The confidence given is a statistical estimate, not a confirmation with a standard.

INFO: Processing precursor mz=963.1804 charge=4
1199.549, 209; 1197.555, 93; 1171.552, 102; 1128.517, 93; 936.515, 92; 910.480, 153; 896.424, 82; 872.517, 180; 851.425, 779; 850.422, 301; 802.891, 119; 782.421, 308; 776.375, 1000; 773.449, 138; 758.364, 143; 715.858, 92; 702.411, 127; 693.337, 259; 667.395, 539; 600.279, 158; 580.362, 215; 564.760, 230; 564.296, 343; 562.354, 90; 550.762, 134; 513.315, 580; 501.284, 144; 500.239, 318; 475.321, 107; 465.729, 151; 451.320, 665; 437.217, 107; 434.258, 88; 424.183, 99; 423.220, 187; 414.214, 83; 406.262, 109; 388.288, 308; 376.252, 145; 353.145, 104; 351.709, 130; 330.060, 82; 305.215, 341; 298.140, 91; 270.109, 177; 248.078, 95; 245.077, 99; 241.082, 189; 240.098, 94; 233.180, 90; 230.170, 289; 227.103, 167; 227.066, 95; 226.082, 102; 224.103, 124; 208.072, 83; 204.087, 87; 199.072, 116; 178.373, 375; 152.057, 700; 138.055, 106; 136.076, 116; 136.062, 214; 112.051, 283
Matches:
1) (+304.21)-SGDET(+79.97)PGS(+79.97)EAPGDK(+304.21)AVEEQGDDQDSEK(+304.21) [90%]
Molecular formula: C133[13C]21H246N34[15N]6O69P2
Calculated monoisotopic mass: 3848.6972 Da
Explained intensity: 35%
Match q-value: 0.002
Species: Mus musculus
Measured neutral mass: 3848.692 Da
Fragment annotation: 270.109 -> int(PGD); 298.140 -> int(EAP); 305.215 -> intact tag; 451.320 -> y(1); 562.354 -> y(2)-H2O; 564.296 -> b(3); 580.362 -> y(2); 667.395 -> y(3); 693.337 -> b(4); 702.411 -> int(PGDK(+304.21)); 773.449 -> int(PGDK(+304.21)A); 776.375 -> b(5)-H3PO4; 782.421 -> y(4); 872.517 -> int(PGDK(+304.21)AV); 910.480 -> y(5); 1197.555 -> y(8)

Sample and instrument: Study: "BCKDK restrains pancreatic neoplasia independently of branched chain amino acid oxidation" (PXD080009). Sampled organism(s): Mus musculus. Mouse pancreas tissue from a KRAS G12D PanIN model was analysed to study the role of BCKDK and BCKDH complex loss in pancreatic neoplasia. Phosphopeptides were enriched and quantified with TMT 16-plex labelling. The sample: material: pancreas tissue; extract: phosphopeptide enrichment (Fe-NTA). The digestion used trypsin. Which instrument and fragmentation? Orbitrap Fusion Lumos and HCD.